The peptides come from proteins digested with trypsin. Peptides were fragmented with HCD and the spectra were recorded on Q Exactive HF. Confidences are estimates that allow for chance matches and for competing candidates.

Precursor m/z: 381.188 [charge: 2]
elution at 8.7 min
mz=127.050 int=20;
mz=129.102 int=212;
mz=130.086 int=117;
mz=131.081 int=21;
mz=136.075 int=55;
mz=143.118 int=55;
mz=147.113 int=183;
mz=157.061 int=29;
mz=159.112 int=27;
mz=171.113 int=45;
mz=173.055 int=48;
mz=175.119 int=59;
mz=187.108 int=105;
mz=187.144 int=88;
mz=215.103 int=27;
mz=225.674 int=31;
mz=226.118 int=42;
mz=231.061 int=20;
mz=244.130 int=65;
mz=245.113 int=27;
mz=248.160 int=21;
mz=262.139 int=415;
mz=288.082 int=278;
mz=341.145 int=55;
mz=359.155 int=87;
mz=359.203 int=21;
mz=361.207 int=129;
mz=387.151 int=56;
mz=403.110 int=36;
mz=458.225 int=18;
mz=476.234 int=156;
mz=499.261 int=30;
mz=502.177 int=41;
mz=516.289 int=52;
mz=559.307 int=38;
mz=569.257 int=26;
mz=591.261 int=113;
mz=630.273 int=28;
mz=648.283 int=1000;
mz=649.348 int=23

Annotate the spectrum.
129.102 y1-18, 130.086 y1-17, 143.118 a2, 147.113 y1, 171.113 b2, 173.055 internal-GD, 187.108 internal-DV-28, 215.103 internal-DV, 231.061 internal-DD, 244.130 y2-18, 245.113 y2-17, 262.139 y2, 288.082 internal-GDD, 361.207 y3, 387.151 internal-GDDV, 458.225 y4-18, 476.234 y4, 591.261 y5, 630.273 y6-18, 648.283 y6

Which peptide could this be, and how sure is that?
IGDDVDK (confidence 99%)

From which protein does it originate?
4-diphosphocytidyl-2-C-methyl-D-erythritol kinase, chloroplastic (ISPE, O81014, Arabidopsis thaliana), residues 60 to 66.

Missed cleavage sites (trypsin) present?
No, none.

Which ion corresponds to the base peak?
m/z: 648.283 | Ion: y6 | Description: the last 6 residues (GDDVDK), charge 1+

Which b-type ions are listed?
b2.